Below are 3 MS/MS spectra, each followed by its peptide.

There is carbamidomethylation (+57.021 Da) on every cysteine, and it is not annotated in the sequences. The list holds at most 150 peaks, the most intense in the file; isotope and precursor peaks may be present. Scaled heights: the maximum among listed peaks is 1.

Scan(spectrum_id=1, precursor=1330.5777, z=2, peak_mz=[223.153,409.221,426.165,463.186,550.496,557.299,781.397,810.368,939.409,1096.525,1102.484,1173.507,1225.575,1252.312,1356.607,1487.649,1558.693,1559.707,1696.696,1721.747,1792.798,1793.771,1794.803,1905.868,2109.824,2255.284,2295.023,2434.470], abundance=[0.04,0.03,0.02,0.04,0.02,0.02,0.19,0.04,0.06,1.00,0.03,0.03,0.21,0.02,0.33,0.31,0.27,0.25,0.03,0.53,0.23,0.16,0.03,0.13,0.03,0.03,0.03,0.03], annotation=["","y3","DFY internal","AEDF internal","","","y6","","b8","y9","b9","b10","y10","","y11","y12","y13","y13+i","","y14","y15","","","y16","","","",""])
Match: EAEDFYLAYAMMEPSMPQFYAR
Reliability: 90%
Cleavages seen: 10 of 21 | Residues whose order the peaks leave open: E1-Y6, P14-M16, P17-F19, Y20-R22

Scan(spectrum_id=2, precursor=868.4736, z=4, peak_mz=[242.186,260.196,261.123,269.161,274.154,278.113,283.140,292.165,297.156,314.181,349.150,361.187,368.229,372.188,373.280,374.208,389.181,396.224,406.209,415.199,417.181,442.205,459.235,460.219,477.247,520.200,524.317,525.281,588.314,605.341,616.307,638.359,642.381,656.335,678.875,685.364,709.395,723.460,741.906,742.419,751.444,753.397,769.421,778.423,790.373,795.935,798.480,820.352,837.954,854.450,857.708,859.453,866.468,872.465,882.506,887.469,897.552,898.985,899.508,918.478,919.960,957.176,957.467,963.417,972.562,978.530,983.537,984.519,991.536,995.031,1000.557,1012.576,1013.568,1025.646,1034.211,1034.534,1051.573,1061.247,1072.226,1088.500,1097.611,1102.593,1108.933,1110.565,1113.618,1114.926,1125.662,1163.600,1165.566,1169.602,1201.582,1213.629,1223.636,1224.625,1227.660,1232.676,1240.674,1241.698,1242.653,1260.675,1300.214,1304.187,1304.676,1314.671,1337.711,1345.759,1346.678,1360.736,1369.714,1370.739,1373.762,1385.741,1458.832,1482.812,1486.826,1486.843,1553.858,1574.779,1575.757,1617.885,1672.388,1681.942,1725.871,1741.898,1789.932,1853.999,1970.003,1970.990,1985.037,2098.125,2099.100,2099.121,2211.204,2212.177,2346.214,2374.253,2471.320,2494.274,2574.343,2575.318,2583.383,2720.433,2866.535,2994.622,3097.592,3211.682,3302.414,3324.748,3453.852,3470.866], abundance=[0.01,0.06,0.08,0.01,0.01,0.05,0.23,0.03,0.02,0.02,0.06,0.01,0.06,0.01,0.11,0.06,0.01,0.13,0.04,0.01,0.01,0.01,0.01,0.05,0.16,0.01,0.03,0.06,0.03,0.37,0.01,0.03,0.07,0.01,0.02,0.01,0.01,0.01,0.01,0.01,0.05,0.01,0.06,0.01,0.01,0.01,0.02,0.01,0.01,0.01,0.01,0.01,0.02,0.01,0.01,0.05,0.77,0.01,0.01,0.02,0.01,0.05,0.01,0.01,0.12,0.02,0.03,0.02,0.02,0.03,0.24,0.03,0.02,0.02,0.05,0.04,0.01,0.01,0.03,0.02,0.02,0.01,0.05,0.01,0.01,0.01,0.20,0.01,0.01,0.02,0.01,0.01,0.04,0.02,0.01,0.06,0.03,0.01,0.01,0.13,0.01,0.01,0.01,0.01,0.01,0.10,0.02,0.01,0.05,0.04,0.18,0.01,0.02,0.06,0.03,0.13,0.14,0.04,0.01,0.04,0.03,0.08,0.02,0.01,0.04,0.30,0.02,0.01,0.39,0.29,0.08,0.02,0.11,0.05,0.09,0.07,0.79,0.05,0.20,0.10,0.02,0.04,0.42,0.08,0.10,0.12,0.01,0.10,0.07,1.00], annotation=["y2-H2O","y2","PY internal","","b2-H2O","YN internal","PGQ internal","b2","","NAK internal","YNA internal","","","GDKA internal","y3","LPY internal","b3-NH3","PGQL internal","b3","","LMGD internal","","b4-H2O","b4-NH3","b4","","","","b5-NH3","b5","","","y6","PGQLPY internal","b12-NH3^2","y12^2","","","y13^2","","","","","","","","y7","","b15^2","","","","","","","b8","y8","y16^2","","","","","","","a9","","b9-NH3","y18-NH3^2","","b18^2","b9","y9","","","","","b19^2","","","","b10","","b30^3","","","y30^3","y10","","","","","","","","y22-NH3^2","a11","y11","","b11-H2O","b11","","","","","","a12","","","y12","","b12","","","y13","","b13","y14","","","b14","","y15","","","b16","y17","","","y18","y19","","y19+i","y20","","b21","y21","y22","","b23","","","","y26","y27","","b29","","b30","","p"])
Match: KYNAKPGQLPYILMGDKAIEDLDVRPGDIIK
Reliability: 99%
Cleavages seen: 26 of 30 | Residues whose order the peaks leave open: P6-Q8, P26-D28

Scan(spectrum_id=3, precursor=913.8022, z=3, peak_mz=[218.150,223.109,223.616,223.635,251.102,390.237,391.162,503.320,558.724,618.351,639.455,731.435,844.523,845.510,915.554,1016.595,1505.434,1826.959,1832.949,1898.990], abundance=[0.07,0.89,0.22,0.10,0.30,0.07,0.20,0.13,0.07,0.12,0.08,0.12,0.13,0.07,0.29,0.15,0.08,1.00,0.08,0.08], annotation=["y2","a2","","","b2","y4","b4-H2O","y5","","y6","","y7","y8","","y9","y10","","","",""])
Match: SYSAMLDHEKLGYDLTAIIDITAAK
Reliability: 90%
Cleavages seen: 9 of 24 | Residues whose order the peaks leave open: S1-Y2, S3-L15, T22-A23, A24-K25

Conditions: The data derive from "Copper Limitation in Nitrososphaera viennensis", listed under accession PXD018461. Sample source (organism): Nitrososphaera viennensis EN76. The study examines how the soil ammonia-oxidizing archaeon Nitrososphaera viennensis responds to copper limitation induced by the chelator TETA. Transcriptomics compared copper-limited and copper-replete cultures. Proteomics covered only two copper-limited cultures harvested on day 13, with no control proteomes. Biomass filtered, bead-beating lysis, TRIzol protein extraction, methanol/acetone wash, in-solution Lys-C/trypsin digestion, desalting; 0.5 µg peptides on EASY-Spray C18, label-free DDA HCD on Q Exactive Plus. The proteins underwent trypsin digestion. MS/MS acquired on Q Exactive Plus. The peak lists were processed by MaxQuant, which moves fragments of known charge to their 1+ m/z.